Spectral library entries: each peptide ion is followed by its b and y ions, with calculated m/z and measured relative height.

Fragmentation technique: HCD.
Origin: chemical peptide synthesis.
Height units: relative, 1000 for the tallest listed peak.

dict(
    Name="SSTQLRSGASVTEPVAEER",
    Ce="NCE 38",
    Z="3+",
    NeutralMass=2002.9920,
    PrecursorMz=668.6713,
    x=[175.071,175.119,304.162,350.685,404.178,433.204,504.241,603.310,673.363,700.362,701.352,744.376,760.395,800.918,817.416,829.405,864.947,888.453,915.471,930.453,975.485,1029.521,1074.554,1116.553,1175.601,1304.644],
    ab=[40,140,200,150,10,60,270,170,50,1000,290,20,20,30,30,140,20,100,30,250,190,30,50,10,20,40],
    ion=["b2","y1","y2","y6^2","b4","y3","y4","y5","b6","y6","b14^2","y14^2","b7","y15^2","b8","y7","y16^2","b9","y17^2","y8","b10","y9","b11","y10","b12","b13"]
)

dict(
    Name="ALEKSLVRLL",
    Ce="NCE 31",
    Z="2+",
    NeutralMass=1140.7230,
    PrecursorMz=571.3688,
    x=[185.128,314.171,401.287,414.787,449.279,479.308,500.355,535.850,613.440,700.472,828.567,957.609],
    ab=[330,70,80,260,160,180,110,150,180,1000,410,520],
    ion=["b2","b3","y3","y7^2","b8^2","y8^2","y4","y9^2","y5","y6","y7","y8"]
)

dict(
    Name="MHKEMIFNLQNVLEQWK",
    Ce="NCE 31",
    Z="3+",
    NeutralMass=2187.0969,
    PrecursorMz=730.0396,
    x=[147.113,269.107,333.192,385.688,397.202,459.222,461.251,526.244,572.786,579.319,590.293,636.815,657.285,693.836,703.377,709.875,743.371,770.369,799.913,802.446,864.434,916.489,928.463,960.506,1031.480,1044.547,1144.564,1157.631,1271.674],
    ab=[170,450,290,20,30,90,220,120,280,20,440,160,170,200,940,20,130,330,20,370,20,1000,50,50,250,500,150,160,70],
    ion=["y1","b2","y2","b6^2","b3","b7^2","y3","b4","b9^2","y9^2","y4","b10^2","b5","b11^2","y5","y11^2","b12^2","b6","b13^2","y6","b14^2","y7","b15^2","y15^2","b8","y8","b9","y9","y10"]
)

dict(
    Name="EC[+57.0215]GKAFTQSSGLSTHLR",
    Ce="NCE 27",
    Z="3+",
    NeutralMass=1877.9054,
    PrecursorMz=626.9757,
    x=[175.119,213.135,263.658,288.203,290.081,307.174,363.716,392.227,425.262,435.743,461.708,479.259,505.224,526.310,543.289,546.234,548.740,577.251,593.812,613.342,633.793,667.347,677.309,693.302,702.865,726.426,766.913,783.447,794.350,795.423,796.362,852.904,870.479,875.439,922.409,957.511,1009.441,1085.570,1096.473,1153.494,1186.617],
    ab=[160,30,50,110,130,180,120,170,160,280,60,230,70,280,70,20,40,50,130,1000,30,100,20,60,220,220,40,750,60,570,60,30,490,100,60,600,50,40,20,70,20],
    ion=["y1","y3^2","y4^2","y2","b2","y5^2","y6^2","y7^2","y3","y8^2","b8^2","y9^2","b9^2","y4","y10^2","b5","b10^2","b11^2","y11^2","y5","b12^2","y12^2","b13^2","b6","y13^2","y6","y14^2","y7","b7","y15^2","b15^2","b16^2","y8","y16^2","b8","y9","b9","y10","b10","b11","y11"]
)

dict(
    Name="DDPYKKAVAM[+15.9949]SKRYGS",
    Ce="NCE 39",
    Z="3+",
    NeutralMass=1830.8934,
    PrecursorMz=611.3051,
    x=[106.050,231.061,305.669,328.114,349.185,422.703,458.221,482.236,507.755,543.274,607.322,610.331,671.369,697.363,752.901,801.427,818.404,844.398,915.435,1014.504,1085.541,1213.636],
    ab=[527,509,70,316,105,140,228,456,70,333,650,386,650,1000,263,140,105,263,421,193,298,105],
    ion=["y1","b2","y5^2","b3","y6^2","y7^2","y8^2","y4","y9^2","y10^2","y11^2","y5","y12^2","y6","y13^2","y14^2","b7","y7","y8","y9","y10","y11"]
)

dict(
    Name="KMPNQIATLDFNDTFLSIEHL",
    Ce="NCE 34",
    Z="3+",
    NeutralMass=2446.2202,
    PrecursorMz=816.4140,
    x=[132.102,260.143,269.161,300.152,356.694,357.195,392.213,398.203,442.737,511.287,556.792,598.320,630.326,668.333,687.348,711.404,783.418,858.472,884.466,924.973,959.520,997.550,1074.547,1094.550,1112.577,1188.589,1259.645],
    ab=[340,130,1000,70,50,80,40,410,60,180,20,690,20,20,20,410,200,260,280,80,160,120,110,40,210,70,30],
    ion=["y1","b2","y2","b5^2","b6^2","b3","b7^2","y3","b8^2","y4","b10^2","y5","b11^2","y11^2","b12^2","y6","b7","y7","b8","y16^2","y8","b9","y9","y19^2","b10","y10","b11"]
)

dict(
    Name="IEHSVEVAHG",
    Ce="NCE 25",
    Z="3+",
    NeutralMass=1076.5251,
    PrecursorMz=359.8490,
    x=[192.106,213.098,234.116,243.134,283.650,284.135,306.161,348.172,380.193,383.204,418.206,467.225,482.728,512.246,566.293,611.315,695.336,698.347,794.404],
    ab=[45,864,91,30,45,606,45,91,242,515,394,318,1000,864,121,212,151,697,45],
    ion=["y4^2","y2","b4^2","b2","b5^2","y3","y6^2","b6^2","b3","y4","y8^2","b4","y9^2","y5","b5","y6","b6","y7","b7"]
)

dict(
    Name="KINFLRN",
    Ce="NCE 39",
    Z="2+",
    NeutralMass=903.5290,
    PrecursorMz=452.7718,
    x=[133.061,242.186,289.162,402.246,503.298,549.314,616.382,663.357,776.441],
    ab=[63,51,76,101,25,582,25,1000,570],
    ion=["y1","b2","y2","y3","b4","y4","b5","y5","y6"]
)